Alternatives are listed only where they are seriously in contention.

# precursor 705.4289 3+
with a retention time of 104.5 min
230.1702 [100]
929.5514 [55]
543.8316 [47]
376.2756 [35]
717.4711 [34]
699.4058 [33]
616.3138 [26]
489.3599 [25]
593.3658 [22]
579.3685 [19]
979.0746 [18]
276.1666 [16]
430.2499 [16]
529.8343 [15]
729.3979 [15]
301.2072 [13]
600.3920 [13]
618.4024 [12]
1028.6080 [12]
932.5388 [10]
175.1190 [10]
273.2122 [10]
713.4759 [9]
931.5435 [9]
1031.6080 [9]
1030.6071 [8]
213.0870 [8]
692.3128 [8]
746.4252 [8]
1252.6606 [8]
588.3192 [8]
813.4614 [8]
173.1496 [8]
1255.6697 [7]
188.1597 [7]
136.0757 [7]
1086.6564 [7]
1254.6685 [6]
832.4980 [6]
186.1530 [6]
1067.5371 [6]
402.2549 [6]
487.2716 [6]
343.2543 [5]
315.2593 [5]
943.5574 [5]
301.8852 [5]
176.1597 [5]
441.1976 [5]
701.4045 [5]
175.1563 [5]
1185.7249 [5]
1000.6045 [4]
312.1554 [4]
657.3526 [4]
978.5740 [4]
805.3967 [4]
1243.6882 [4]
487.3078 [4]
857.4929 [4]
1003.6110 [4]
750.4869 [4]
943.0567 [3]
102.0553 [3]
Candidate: [TMT6plex]-AEGEIK[TMT6plex]VPDVELK[TMT6plex] - very high
PTMs: a TMT 6/10/11-plex tag on the N-terminus, a TMT 6/10/11-plex tag on K6 and a TMT 6/10/11-plex tag on K13
Formula: C87[13C]12H167N18[15N]3O28
Theoretical neutral mass: 2113.2603 Da
Cleavages seen: 12 of 12
Protein's organism: Mus musculus
Order taken from the database: none
Fragment matches:
102.0553 Imm-E
213.0870 int PD
230.1702 whole tag
273.2122 a1
301.2072 b1
312.1554 int VPD
376.2756 y1
402.2549 a2
430.2499 b2
441.1976 int PDVE
487.2716 b3
489.3599 y2
543.8316 b6++
588.3192 a4
593.3658 b7++
600.3920 y3-H2O
616.3138 b4
618.4024 y3
699.4058 b9++
701.4045 a5
717.4711 y4
729.3979 b5
813.4614 b11++
832.4980 y5
929.5514 y6
1086.6564 b6
1185.7249 b7

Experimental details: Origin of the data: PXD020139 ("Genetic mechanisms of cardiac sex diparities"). In terms of species, the sample is from Mus musculus. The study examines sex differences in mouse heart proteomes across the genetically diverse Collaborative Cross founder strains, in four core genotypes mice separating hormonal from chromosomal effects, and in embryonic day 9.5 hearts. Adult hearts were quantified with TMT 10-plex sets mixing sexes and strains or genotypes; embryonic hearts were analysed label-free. Recorded for this sample: material: heart; mixed conditions: sexes and strains or genotypes in one TMT set; fraction: 3. Protease used: trypsin. Spectra were recorded on Q Exactive HF using HCD fragmentation.